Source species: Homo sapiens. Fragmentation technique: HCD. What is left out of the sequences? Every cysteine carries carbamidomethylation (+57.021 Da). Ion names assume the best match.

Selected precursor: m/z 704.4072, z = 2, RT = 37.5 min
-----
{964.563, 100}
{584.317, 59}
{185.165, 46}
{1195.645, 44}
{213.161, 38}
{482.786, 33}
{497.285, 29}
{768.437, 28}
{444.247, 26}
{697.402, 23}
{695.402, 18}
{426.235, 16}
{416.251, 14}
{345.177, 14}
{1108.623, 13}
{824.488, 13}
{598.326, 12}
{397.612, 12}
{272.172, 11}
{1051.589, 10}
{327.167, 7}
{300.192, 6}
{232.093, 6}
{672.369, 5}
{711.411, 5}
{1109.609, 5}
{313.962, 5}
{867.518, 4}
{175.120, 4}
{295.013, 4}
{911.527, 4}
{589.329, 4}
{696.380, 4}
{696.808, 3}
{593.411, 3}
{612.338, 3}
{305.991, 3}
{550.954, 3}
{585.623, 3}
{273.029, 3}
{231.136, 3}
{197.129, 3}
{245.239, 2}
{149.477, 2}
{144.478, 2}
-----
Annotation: y1 175.120, y2 272.172, y4 497.285, y5 584.317, y6 697.402, y7 768.437, y8 867.518, y9 964.563, y9²⁺ 482.786, y10 1051.589, y11 1108.623, y12 1195.645, y12²⁺ 598.326, b2 213.161, b3 300.192, b5 444.247, b8 711.411, b9 824.488, b10 911.527, y12-H2O²⁺ 589.329, b5-H2O 426.235, a2 185.165, a5 416.251, parent-H2O²⁺ 695.402, internal-PV 197.129, internal-SGS 232.093
Peptide: LVSGSPVALSPQPR
How sure: 0.99
Modified residues: none
Matched intensity: 87%
Backbone bonds with an ion: 11 of 13
Taxon: Homo sapiens
Measured neutral mass: 1406.800 Da
Stretches of unproven order: L1-V2, P11-Q12